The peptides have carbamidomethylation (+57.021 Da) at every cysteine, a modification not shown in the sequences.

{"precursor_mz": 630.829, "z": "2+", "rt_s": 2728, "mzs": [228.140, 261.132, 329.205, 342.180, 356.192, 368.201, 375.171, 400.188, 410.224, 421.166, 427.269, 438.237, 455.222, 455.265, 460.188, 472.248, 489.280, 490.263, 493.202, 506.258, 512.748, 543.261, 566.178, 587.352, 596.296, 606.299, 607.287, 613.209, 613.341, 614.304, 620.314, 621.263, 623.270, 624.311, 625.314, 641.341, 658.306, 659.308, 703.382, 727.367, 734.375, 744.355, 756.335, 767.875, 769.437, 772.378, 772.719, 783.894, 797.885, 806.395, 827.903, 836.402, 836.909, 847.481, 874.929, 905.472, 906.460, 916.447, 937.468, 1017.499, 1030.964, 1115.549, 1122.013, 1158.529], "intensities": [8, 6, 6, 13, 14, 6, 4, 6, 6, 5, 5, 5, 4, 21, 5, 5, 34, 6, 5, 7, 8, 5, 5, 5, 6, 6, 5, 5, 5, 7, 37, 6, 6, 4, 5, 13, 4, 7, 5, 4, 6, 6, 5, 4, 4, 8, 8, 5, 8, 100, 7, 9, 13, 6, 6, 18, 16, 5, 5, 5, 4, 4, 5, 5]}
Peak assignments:
mz,ion
489.28,y4
620.31,y5
806.40,y6
905.47,y7
356.19,b3
455.27,b4
641.34,b5
772.38,b6
472.25,y4-NH3
438.24,b4-NH3
624.31,b5-NH3
427.27,a4
613.34,a5
Proposed sequence: LNQVWMSINR (90%)
Modifications: none | Monoisotopic mass: 1259.6445 Da | Bond coverage: 4 of 9 | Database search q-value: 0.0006 | Measured neutral mass: 1259.643 Da

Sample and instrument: The digestion used trypsin. Run on Q Exactive.